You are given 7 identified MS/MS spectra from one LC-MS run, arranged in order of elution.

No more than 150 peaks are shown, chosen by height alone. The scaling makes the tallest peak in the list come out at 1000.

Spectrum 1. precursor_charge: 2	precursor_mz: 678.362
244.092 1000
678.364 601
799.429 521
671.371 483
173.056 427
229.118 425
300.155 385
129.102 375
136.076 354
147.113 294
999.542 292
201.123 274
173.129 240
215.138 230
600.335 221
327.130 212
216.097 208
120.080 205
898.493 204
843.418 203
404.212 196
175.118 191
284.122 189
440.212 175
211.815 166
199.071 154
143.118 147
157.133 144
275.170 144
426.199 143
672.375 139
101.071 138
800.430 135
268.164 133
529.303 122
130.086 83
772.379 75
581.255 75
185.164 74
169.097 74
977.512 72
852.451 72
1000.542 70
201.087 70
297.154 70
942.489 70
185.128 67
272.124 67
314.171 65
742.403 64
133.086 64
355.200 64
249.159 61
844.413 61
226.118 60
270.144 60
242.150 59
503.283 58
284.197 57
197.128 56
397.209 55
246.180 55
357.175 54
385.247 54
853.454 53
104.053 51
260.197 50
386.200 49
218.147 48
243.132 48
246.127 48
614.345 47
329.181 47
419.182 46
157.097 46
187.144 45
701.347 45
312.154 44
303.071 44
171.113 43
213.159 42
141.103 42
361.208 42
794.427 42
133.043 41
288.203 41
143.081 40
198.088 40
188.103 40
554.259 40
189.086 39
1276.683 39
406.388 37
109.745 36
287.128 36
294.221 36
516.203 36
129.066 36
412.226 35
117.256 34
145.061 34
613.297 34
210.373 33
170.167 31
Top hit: DGAITVGAPAVEGAK
How sure: almost certain
Modifications: none
Elemental formula: C58H98N16O21
Calculated mass: 1354.7092 Da
Intensity explained: 52%
Cleavages seen: 12 of 14
Fragment annotation: 147.11 y1 +K | 218.15 y2 +A | 275.17 y3 +G | 404.21 y4 +E | 503.28 y5 +V | 671.37 y7 +PA | 742.40 y8 +A | 799.43 y9 +G | 898.49 y10 +V | 999.54 y11 +T | 173.06 b2 +DG | 244.09 b3 +A | 357.18 b4 +I | 129.10 y1-H2O | 130.09 y1-NH3 | 201.12 y2-NH3 | 386.20 y4-H2O | 440.21 b5-H2O | 145.06 a2 | 216.10 a3 | 329.18 a4 | 678.36 parent++ | 226.12 internal GAP | 242.15 internal GAI | 268.16 internal PAV | 297.15 internal GAPA | 300.16 internal AVE | 385.25 internal AITV | 397.21 internal PAVE | 672.38 y7 13C | 800.43 y9 13C | 1000.54 y11 13C

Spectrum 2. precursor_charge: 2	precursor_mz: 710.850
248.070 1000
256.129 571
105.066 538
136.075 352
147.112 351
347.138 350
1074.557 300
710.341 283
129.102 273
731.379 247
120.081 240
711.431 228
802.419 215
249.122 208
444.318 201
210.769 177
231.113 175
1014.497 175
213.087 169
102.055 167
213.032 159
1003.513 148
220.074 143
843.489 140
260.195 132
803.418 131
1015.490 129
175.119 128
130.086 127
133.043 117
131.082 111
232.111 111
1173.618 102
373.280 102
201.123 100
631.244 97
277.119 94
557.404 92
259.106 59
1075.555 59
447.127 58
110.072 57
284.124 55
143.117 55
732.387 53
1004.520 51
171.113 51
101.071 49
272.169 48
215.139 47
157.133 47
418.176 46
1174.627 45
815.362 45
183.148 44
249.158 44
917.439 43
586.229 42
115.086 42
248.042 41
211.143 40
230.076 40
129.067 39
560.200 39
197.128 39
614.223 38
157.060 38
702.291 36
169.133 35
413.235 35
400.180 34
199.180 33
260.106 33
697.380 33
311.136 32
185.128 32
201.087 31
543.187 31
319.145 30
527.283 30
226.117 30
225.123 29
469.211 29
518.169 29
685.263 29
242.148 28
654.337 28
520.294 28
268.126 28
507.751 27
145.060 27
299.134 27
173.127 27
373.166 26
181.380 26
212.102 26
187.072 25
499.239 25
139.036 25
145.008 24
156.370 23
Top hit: SC[+57.0215]VAC[+57.0215]GNDIALIK
How sure: almost certain
Modifications: carbamidomethylation on C2 and carbamidomethylation on C5
Elemental formula: C58H101N17O20S2
Calculated mass: 1419.6850 Da
Intensity explained: 37%
Cleavages seen: 9 of 12
Fragment annotation: 147.11 y1 +K | 260.20 y2 +I | 373.28 y3 +L | 444.32 y4 +A | 557.40 y5 +I | 843.49 y8 +GND | 1003.51 y9 +C[+57.0215] | 1074.56 y10 +A | 1173.62 y11 +V | 248.07 b2 +SC[+57.0215] | 347.14 b3 +V | 418.18 b4 +A | 129.10 y1-H2O | 130.09 y1-NH3 | 560.20 b5-H2O | 220.07 a2 | 319.15 a3 | 400.18 internal GNDI | 413.24 internal DIAL | 447.13 internal C[+57.0215]GND | 133.04 C(cam) immonium | 1004.52 y9 13C | 1075.56 y10 13C | 1174.63 y11 13C

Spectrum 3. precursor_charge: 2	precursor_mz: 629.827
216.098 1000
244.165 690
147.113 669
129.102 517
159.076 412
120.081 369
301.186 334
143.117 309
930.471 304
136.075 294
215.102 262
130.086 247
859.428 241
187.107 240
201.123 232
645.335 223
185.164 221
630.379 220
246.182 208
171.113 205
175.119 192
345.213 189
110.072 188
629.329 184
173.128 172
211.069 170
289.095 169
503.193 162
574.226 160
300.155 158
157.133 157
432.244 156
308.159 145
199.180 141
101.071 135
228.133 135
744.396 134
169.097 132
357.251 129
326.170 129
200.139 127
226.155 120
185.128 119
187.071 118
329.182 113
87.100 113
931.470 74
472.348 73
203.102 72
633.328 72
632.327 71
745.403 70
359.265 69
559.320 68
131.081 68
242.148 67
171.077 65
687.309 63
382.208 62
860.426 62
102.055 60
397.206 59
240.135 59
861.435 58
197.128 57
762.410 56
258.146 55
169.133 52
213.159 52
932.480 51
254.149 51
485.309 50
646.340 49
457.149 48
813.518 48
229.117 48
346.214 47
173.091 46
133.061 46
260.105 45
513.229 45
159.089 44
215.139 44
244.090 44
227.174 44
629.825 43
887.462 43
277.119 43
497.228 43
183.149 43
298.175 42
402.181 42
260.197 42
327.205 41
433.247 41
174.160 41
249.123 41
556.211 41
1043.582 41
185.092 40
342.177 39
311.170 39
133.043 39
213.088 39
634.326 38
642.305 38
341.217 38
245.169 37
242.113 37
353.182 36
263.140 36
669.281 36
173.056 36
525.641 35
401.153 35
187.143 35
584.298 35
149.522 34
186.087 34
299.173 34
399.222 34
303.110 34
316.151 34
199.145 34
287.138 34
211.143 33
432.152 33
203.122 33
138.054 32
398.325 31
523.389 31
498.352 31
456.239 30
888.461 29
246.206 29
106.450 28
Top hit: TGGLADVC[+57.0215]GALPK
How sure: almost certain
Modifications: carbamidomethylation on C8
Elemental formula: C53H91N15O18S
Calculated mass: 1257.6387 Da
Intensity explained: 43%
Cleavages seen: 10 of 12
Fragment annotation: 147.11 y1 +K | 244.17 y2 +P | 357.25 y3 +L | 485.31 y5 +GA | 645.34 y6 +C[+57.0215] | 744.40 y7 +V | 859.43 y8 +D | 930.47 y9 +A | 159.08 b2 +TG | 216.10 b3 +G | 329.18 b4 +L | 129.10 y1-H2O | 130.09 y1-NH3 | 226.16 y2-H2O | 311.17 b4-H2O | 382.21 b5-H2O | 497.23 b6-H2O | 131.08 a2 | 301.19 a4 | 629.83 parent++ | 228.13 internal GGL | 242.15 internal GLA | 289.10 internal C[+57.0215]GA | 299.17 internal GGLA | 300.16 internal LAD | 399.22 internal LADV | 402.18 internal C[+57.0215]GAL | 432.15 internal DVC[+57.0215]G | 133.04 C(cam) immonium | 245.17 y2 13C | 646.34 y6 13C | 745.40 y7 13C | 860.43 y8 13C | 861.44 y8 13C2 | 931.47 y9 13C | 932.48 y9 13C2
Looks chimeric with: VDTENNLLLVK (2+, m/z 629.36): 215.10 b2 | 246.18 y2 | 316.15 b3 | 359.27 y3 | 472.35 y4 | 813.52 y7

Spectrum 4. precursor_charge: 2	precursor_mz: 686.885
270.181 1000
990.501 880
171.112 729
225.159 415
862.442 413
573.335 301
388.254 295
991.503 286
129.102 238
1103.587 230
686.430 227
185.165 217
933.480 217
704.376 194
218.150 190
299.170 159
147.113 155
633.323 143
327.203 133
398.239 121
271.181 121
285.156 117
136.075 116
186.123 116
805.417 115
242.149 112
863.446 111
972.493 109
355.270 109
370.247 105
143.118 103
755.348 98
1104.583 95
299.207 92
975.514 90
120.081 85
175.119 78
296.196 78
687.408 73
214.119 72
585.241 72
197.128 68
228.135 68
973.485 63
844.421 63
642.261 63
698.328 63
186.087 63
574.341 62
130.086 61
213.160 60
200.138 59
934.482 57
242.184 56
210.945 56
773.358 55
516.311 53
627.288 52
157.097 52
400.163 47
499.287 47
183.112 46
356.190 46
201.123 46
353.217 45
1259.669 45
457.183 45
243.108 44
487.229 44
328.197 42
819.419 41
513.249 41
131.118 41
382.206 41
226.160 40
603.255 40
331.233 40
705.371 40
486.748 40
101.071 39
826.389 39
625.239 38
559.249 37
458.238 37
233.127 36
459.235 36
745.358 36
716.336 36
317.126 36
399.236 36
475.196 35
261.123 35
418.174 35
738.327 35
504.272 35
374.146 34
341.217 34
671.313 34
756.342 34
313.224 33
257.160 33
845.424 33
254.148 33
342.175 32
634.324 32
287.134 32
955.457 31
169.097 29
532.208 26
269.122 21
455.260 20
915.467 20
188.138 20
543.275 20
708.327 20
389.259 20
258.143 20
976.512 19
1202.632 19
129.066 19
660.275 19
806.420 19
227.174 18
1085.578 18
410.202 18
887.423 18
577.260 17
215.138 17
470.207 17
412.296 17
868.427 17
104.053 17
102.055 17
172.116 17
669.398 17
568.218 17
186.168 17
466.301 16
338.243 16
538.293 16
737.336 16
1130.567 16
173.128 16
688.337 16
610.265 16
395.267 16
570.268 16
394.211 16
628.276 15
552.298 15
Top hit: VGIIGAGTMGQGIAK
How sure: almost certain
Modifications: none
Elemental formula: C59H105N17O18S
Calculated mass: 1371.7544 Da
Intensity explained: 61%
Cleavages seen: 13 of 14
Fragment annotation: 147.11 y1 +K | 218.15 y2 +A | 331.23 y3 +I | 388.25 y4 +G | 516.31 y5 +Q | 573.34 y6 +G | 704.38 y7 +M | 805.42 y8 +T | 862.44 y9 +G | 933.48 y10 +A | 990.50 y11 +G | 1103.59 y12 +I | 552.30 y12++ | 157.10 b2 +VG | 270.18 b3 +I | 669.40 b8 | 130.09 y1-NH3 | 200.14 y2-H2O | 201.12 y2-NH3 | 313.22 y3-H2O | 370.25 y4-H2O | 499.29 y5-NH3 | 394.21 y8-H2O++ | 915.47 y10-H2O | 458.24 y10-H2O++ | 972.49 y11-H2O | 486.75 y11-H2O++ | 1085.58 y12-H2O | 129.10 a2 | 242.18 a3 | 129.07 internal GA | 143.12 internal GI-CO | 171.11 internal GI | 186.09 internal GQ | 227.17 internal II | 242.15 internal IGA | 243.11 internal GQG | 287.13 internal GAGT | 299.17 internal QGI | 317.13 internal MGQ | 341.22 internal GIIG | 356.19 internal GQGI | 374.15 internal MGQG | 418.17 internal TMGQ | 101.07 Q immonium | 104.05 M immonium | 172.12 internal GI 13C | 271.18 b3 13C | 389.26 y4 13C | 574.34 y6 13C | 705.37 y7 13C | 806.42 y8 13C | 863.45 y9 13C | 934.48 y10 13C | 973.49 y11-H2O 13C | 991.50 y11 13C | 1104.58 y12 13C

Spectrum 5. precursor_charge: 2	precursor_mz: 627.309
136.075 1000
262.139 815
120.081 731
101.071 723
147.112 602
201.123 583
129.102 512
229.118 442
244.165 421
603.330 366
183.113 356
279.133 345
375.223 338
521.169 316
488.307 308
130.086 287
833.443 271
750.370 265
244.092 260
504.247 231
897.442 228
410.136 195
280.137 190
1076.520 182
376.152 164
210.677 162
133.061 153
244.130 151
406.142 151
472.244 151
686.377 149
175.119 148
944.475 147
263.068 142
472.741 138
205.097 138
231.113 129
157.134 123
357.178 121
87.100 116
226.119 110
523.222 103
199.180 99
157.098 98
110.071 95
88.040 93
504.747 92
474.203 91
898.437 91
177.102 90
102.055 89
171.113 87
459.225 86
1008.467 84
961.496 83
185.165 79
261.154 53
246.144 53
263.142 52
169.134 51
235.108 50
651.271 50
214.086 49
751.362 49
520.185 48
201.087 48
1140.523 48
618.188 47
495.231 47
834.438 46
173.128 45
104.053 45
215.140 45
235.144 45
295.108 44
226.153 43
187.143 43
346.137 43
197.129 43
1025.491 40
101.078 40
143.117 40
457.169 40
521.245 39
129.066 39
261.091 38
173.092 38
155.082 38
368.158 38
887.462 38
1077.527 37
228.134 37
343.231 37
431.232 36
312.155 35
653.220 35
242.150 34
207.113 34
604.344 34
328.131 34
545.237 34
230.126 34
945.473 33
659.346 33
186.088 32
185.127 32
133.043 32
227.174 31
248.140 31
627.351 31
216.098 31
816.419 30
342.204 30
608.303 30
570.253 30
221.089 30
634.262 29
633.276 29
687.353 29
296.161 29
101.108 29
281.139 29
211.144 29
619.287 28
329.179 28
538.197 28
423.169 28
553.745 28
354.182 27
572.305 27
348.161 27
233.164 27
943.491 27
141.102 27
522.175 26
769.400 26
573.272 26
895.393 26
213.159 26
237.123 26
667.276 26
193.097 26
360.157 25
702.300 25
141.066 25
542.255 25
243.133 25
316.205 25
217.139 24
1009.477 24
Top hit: LDQFM[+15.9949]DLIDK
How sure: almost certain
Modifications: oxidation on M5
Elemental formula: C55H88N12O19S
Calculated mass: 1252.6009 Da
Intensity explained: 51%
Cleavages seen: 9 of 9
Fragment annotation: 147.11 y1 +K | 262.14 y2 +D | 375.22 y3 +I | 488.31 y4 +L | 603.33 y5 +D | 750.37 y6 +M[+15.9949] | 897.44 y7 +F | 1025.49 y8 +Q | 1140.52 y9 +D | 229.12 b2 +LD | 357.18 b3 +Q | 504.25 b4 +F | 129.10 y1-H2O | 130.09 y1-NH3 | 244.13 y2-H2O | 686.38 y6-CH4SO | 833.44 y7-CH4SO | 961.50 y8-CH4SO | 1008.47 y8-NH3 | 1076.52 y9-CH4SO | 633.28 b5-H2O | 702.30 b6-CH4SO | 201.12 a2 | 329.18 a3 | 342.20 internal DLI | 376.15 internal M[+15.9949]DL | 410.14 internal FM[+15.9949]D | 423.17 internal QFM[+15.9949] | 523.22 internal FM[+15.9949]DL | 538.20 internal DQFM[+15.9949] | 88.04 D immonium | 101.07 Q immonium | 101.11 K immonium | 104.05 M immonium | 120.08 F immonium | 263.14 y2 13C | 604.34 y5 13C | 751.36 y6 13C | 834.44 y7-CH4SO 13C | 898.44 y7 13C | 1009.48 y8-NH3 13C | 1077.53 y9-CH4SO 13C

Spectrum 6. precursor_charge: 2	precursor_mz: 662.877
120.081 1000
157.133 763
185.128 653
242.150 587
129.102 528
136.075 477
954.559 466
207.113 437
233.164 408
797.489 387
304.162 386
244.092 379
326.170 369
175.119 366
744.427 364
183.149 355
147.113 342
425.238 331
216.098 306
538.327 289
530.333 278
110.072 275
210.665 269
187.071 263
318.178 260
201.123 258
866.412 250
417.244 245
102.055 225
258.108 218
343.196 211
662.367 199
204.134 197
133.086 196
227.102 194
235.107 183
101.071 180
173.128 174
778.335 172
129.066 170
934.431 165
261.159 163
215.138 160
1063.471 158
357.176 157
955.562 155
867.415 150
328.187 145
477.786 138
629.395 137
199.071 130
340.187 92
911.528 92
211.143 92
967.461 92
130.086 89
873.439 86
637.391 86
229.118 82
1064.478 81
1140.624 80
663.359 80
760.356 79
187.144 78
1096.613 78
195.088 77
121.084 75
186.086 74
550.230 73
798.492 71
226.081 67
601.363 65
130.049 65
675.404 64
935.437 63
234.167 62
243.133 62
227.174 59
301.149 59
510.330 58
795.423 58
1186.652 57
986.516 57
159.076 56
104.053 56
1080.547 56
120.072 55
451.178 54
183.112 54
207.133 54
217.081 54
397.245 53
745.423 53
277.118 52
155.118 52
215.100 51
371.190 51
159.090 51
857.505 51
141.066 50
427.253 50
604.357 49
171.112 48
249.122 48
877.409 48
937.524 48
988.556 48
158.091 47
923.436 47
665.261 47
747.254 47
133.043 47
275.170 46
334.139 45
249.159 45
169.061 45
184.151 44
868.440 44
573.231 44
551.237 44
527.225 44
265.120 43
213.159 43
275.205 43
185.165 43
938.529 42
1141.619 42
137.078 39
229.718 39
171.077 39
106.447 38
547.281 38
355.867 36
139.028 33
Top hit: LAGEPVDILVNGK
How sure: almost certain
Modifications: none
Elemental formula: C59H101N15O19
Calculated mass: 1323.7398 Da
Intensity explained: 35%
Cleavages seen: 9 of 12
Fragment annotation: 147.11 y1 +K | 204.13 y2 +G | 318.18 y3 +N | 417.24 y4 +V | 530.33 y5 +L | 857.51 y8 +VDI | 954.56 y9 +P | 477.79 y9++ | 1140.62 y11 +GE | 185.13 b2 +LA | 242.15 b3 +G | 371.19 b4 +E | 795.42 b8 | 129.10 y1-H2O | 130.09 y1-NH3 | 301.15 y3-NH3 | 937.52 y9-NH3 | 157.13 a2 | 343.20 a4 | 258.11 internal AGE | 326.17 internal EPV | 328.19 internal VDI | 425.24 internal PVDI | 538.33 internal PVDIL | 637.39 internal PVDILV | 102.06 E immonium | 938.53 y9-NH3 13C | 955.56 y9 13C | 1141.62 y11 13C
Looks chimeric with: IPEILGIDQDGR (2+, m/z 663.36): 175.12 y1 | 211.14 b2 | 340.19 b3 | 760.36 y7 | 873.44 y8 | 986.52 y9

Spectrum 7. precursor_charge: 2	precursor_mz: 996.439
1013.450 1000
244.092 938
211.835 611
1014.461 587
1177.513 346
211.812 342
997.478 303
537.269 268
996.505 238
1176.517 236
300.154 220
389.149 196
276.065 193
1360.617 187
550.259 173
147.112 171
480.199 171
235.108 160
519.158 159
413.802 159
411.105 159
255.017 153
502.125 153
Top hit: DQC[+57.0215]DIALYPESYFQDK
How sure: highly likely
Modifications: carbamidomethylation on C3
Elemental formula: C88H126N20O31S
Calculated mass: 1990.8619 Da
Intensity explained: 60%
Cleavages seen: 7 of 15
Fragment annotation: 147.11 y1 +K | 537.27 y4 +FQD | 1013.45 y8 | 1176.52 y9 +Y | 1360.62 y11 +AL | 244.09 b2 +DQ | 519.16 b4 +C[+57.0215]D | 502.13 b4-NH3 | 276.07 internal C[+57.0215]D | 300.15 internal DIA | 389.15 internal C[+57.0215]DI | 1014.46 y8 13C

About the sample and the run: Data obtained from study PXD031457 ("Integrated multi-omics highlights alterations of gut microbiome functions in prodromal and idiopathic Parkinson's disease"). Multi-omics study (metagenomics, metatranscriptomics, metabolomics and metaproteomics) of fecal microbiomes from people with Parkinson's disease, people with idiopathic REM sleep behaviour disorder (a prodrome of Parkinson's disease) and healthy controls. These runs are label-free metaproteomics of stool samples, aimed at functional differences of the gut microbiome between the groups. Sample details: organism: human gut metagenome; material: feces. Proteins were proteolysed with trypsin. Acquisition instrument: Q Exactive HF.